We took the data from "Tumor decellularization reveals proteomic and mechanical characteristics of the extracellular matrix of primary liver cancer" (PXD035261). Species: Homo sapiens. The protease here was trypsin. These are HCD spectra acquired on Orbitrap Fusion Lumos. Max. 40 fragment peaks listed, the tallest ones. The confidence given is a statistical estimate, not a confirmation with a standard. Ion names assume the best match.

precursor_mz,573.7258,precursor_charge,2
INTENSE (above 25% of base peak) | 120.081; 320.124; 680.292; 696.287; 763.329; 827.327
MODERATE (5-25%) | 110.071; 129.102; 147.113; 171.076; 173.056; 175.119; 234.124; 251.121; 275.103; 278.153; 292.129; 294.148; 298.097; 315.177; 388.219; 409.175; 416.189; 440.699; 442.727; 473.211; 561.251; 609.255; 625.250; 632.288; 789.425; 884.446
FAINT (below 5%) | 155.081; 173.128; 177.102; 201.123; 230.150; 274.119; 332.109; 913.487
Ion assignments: 120.081: imm F | 129.102: y1-H2O | 147.113: y1 | 173.056: b2 | 230.150: y2-CH4SO | 292.129: a3 | 294.148: y2 | 320.124: b3 | 332.109: internal-SED | 409.175: y3 | 561.251: y5-CH4SO | 625.250: y5 | 632.288: y6-CH4SO | 696.287: y6 | 763.329: y7-CH4SO | 827.327: y7
ID: DGFMASEDM[+15.9949]K
Match probability: 0.98
Matched intensity: 64%
Backbone bonds with an ion: 7 of 9
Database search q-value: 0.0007
Source protein: Fibrillin-1 (FBN1, P35555)
Organism: Homo sapiens